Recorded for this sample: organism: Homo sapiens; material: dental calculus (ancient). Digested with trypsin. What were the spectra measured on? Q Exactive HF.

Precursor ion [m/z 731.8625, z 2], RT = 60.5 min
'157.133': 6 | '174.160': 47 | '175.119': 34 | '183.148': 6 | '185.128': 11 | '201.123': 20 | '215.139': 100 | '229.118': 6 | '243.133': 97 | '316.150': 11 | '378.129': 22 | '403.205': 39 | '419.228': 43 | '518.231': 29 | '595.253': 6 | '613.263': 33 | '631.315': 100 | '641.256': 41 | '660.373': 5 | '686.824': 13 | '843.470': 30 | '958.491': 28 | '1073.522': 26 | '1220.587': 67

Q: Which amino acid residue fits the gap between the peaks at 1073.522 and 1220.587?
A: The difference is 147.065, which corresponds to phenylalanine (F), residue mass 147.068.

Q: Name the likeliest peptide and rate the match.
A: IEFDDLVIDNGGR
Posterior probability: 0.99
Alternative assignments: none

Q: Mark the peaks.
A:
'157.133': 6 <n/a> | '174.160': 47 <n/a> | '175.119': 34 <y1> | '183.148': 6 <n/a> | '185.128': 11 <n/a> | '201.123': 20 <internal DL-CO> | '215.139': 100 <a2> | '229.118': 6 <internal DL> | '243.133': 97 <b2> | '316.150': 11 <n/a> | '378.129': 22 <internal FDD> | '403.205': 39 <y4> | '419.228': 43 <n/a> | '518.231': 29 <y5> | '595.253': 6 <n/a> | '613.263': 33 <n/a> | '631.315': 100 <y6> | '641.256': 41 <n/a> | '660.373': 5 <n/a> | '686.824': 13 <n/a> | '843.470': 30 <y8> | '958.491': 28 <y9> | '1073.522': 26 <y10> | '1220.587': 67 <y11>

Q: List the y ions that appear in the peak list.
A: y1, y4, y5, y6, y8, y9, y10 and y11.

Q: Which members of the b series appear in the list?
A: b2.